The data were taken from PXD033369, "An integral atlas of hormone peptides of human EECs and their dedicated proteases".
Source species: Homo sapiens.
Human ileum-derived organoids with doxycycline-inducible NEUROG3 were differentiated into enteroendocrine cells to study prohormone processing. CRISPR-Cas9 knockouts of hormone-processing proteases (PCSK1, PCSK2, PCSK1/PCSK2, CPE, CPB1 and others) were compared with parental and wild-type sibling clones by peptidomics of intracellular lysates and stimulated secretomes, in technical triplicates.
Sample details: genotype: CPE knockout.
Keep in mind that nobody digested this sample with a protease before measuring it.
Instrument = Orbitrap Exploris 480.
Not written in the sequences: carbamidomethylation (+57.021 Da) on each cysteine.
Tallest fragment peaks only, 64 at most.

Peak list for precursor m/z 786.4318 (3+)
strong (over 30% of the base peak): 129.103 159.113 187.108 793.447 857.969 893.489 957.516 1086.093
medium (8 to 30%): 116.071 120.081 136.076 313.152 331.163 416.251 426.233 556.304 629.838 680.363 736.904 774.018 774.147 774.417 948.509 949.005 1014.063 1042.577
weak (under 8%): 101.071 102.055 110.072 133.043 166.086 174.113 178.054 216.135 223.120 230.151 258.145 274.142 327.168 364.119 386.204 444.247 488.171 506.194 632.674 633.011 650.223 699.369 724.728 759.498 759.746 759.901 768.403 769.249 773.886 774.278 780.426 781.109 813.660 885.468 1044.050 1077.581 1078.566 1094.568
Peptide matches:
1. SVSGIQAELLTFPNSSPGLRRQ [high]
Modifications: none
Formula: C102H169N31O33
Calculated mass: 2356.2499 Da
Explained intensity: 75%
Bonds covered: 11 of 21
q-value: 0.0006
Residues the ladder does not order: S1-V2, P13-Q22
Fragment annotation: 101.071 Q immonium; 102.055 E immonium; 120.081 F immonium; 159.113 a2; 187.108 b2; 258.145 internal-SGI; 274.142 b3; 313.152 b4-18; 331.163 b4; 386.204 internal-SGIQ; 416.251 a5; 426.233 b5-18; 444.247 b5; 556.304 y10^2; 629.838 y11^2; 680.363 y12^2; 736.904 y13^2; 780.426 parent-18^3; 793.447 y14^2; 857.969 y15^2; 885.468 b9; 893.489 y16^2; 948.509 y17-18^2; 949.005 y17-17^2; 957.516 y17^2; 1014.063 y18^2; 1042.577 y19^2; 1077.581 y20-17^2; 1086.093 y20^2; 1094.568 y10-17